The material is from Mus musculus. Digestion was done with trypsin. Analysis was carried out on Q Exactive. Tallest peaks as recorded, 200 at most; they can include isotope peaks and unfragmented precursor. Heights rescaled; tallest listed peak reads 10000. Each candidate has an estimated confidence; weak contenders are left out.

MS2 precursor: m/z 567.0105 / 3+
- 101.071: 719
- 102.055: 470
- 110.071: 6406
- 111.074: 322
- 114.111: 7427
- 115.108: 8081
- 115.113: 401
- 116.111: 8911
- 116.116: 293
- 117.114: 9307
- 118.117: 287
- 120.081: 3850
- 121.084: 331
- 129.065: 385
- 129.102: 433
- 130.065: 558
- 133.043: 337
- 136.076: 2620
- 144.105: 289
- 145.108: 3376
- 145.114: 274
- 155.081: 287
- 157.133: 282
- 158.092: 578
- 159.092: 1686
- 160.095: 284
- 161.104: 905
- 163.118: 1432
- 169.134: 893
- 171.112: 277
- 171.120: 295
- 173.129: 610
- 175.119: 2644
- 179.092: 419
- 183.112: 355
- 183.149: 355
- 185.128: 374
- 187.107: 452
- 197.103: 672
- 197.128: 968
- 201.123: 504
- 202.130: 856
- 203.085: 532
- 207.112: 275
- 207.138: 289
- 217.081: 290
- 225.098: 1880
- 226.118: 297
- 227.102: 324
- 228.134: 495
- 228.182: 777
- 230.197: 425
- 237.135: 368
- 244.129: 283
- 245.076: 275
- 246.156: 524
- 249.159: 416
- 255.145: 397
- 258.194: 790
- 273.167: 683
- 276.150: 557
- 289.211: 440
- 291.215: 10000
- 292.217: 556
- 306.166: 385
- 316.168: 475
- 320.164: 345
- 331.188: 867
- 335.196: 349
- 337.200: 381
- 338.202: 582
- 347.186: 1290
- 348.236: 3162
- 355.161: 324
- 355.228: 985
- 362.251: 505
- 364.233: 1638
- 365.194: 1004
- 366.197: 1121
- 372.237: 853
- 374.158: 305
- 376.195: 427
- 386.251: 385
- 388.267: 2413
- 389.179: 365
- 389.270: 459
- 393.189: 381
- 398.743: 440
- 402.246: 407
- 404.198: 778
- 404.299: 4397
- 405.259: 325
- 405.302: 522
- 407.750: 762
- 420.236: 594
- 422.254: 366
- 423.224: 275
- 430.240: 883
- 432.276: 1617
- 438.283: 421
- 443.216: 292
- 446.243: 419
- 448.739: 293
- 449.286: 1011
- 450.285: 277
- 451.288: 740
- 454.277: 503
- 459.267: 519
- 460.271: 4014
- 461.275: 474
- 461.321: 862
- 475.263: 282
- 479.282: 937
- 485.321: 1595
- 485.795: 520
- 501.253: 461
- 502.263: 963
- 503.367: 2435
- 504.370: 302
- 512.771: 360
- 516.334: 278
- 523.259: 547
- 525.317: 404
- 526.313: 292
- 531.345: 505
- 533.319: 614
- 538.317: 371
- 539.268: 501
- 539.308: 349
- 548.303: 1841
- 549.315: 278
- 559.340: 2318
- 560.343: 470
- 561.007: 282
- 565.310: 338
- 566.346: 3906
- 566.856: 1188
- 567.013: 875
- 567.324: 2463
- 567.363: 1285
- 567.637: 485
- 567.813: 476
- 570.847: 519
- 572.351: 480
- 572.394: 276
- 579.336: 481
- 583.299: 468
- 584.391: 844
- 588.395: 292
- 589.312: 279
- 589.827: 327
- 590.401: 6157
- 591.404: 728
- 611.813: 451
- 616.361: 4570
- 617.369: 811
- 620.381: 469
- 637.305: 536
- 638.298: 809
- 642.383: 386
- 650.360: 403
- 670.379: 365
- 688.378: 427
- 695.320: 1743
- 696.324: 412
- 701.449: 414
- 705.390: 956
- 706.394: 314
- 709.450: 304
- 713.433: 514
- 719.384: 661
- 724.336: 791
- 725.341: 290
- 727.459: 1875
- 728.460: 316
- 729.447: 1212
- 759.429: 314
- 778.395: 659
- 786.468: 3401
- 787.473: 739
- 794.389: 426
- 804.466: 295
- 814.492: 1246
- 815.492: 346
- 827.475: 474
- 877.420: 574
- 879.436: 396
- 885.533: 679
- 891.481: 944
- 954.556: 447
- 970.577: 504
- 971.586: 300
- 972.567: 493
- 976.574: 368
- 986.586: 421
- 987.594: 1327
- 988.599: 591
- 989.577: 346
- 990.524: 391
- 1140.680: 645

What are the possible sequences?
[iTRAQ4plex]-MALVGLGVSHSVLK[iTRAQ4plex]
Assignment confidence: 99%
Also possible: -

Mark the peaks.
110.071 imm H, 111.074 imm H isotope, 114.111 tag reporter, 115.108 tag reporter, 115.113 tag reporter, 116.111 tag reporter, 116.116 tag reporter, 117.114 tag reporter, 118.117 tag reporter isotope, 145.108 intact tag, 157.133 int AL-CO, 171.112 int GL, 185.128 int AL, 187.107 int VS, 197.103 int SH-CO, 225.098 int SH, 226.118 int GVS-H2O, 228.134 int GLG, 244.129 int GVS, 276.150 b1, 291.215 y1, 292.217 y1 isotope, 347.186 b2, 355.228 y5-H2O 2+, 364.233 y5 2+, 398.743 y6-H2O 2+, 404.299 y2, 405.302 y2 isotope, 407.750 y6 2+, 432.276 a3, 460.271 b3, 461.275 b3 isotope, 485.795 y8 2+, 503.367 y3, 504.370 y3 isotope, 531.345 a4, 559.340 b4, 560.343 b4 isotope, 561.007 precursor-H2O 3+, 567.013 precursor 3+, 570.847 y10 2+, 572.394 y4-H2O, 589.827 b11-H2O 2+, 590.401 y4, 591.404 y4 isotope, 616.361 b5, 617.369 b5 isotope, 620.381 y11 2+, 701.449 a6, 709.450 y5-H2O, 727.459 y5, 728.460 y5 isotope, 729.447 b6, 786.468 b7, 787.473 b7 isotope, 814.492 y6, 815.492 y6 isotope, 885.533 b8, 954.556 b9-H2O, 970.577 y8, 971.586 y8 isotope, 972.567 b9, 1140.680 y10

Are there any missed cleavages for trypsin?
No.

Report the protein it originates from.
Cytochrome b-c1 complex subunit 2, mitochondrial (Uqcrc2, Q9DB77), residues 218 to 231.

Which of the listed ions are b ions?
b1, b2, b3, b4, b5, b6, b7, b8 and b9.

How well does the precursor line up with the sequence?
m/z (calc) = 567.0108; error = -0.5 ppm.